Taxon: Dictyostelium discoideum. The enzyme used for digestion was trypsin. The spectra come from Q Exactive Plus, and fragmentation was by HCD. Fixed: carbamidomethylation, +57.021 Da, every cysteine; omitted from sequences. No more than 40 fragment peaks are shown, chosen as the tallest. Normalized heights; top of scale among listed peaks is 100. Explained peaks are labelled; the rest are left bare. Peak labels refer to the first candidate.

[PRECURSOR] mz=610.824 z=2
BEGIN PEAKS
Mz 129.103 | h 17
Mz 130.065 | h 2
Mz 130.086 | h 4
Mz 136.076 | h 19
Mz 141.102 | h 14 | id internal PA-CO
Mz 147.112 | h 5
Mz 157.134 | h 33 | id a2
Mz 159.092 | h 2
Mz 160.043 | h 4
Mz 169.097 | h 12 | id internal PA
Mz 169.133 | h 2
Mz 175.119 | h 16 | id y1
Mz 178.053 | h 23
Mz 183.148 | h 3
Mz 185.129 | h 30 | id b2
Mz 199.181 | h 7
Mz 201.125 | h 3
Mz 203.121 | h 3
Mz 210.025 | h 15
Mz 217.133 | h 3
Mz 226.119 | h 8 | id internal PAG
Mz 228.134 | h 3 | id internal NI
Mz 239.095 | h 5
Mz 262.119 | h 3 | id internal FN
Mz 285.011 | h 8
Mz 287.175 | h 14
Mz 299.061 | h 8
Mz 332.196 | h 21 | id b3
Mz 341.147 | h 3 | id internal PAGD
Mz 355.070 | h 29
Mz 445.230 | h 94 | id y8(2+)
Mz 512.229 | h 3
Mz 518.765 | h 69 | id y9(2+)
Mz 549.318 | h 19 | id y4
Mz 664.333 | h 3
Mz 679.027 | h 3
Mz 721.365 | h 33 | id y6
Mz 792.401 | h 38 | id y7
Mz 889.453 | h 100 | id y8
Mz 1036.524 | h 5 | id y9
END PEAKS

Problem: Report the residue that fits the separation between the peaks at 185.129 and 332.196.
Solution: Peak-to-peak difference 147.067; matches phenylalanine (F), residue mass 147.068.

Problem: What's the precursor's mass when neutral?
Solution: Result 1219.633 Da; calc: (m/z − 1.00728) × 2.

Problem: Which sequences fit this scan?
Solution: ALFPAGDFNIR
Posterior probability: 0.99